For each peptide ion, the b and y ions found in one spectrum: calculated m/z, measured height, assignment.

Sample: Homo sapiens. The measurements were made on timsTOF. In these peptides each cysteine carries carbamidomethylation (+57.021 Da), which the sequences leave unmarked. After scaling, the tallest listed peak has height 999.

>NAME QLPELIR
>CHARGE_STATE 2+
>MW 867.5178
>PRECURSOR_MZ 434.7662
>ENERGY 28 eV
  288.203/141 = y2
  339.203/184 = b3
  401.287/92 = y3
  530.330/221 = y4
  627.382/999 = y5
  740.466/84 = y6

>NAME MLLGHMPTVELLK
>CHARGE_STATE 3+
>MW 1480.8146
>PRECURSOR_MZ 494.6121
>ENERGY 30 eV
  534.299/699 = y9++
  552.296/455 = b5
  601.392/398 = y5
  675.894/999 = y12++
  702.440/731 = y6
  799.492/455 = y7
  930.533/569 = y8

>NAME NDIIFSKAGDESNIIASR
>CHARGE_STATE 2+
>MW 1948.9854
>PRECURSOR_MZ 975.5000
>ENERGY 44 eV
  603.314/999 = b5
  889.474/278 = y8
  889.478/608 = b8
  1061.522/309 = y10
  1061.526/598 = b10
  1347.686/474 = y13

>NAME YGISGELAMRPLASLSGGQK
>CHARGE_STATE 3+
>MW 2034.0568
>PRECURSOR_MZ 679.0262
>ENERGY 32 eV
  334.176/496 = b3
  389.214/334 = y4
  421.208/302 = b4
  476.246/448 = y5
  557.322/405 = y11++
  588.298/159 = b11++
  589.330/211 = y6
  607.272/136 = b6
  622.843/405 = y12++
  658.361/435 = y13++
  676.362/217 = y7
  680.358/419 = b13++
  714.903/380 = y14++
  779.424/535 = y15++
  780.416/405 = b15++
  791.393/214 = b8
  807.935/272 = y16++
  851.451/999 = y17++
  852.443/328 = b17++
  860.484/126 = y9
  907.993/626 = y18++
  936.504/337 = y19++
  957.536/188 = y10
  1288.672/107 = b12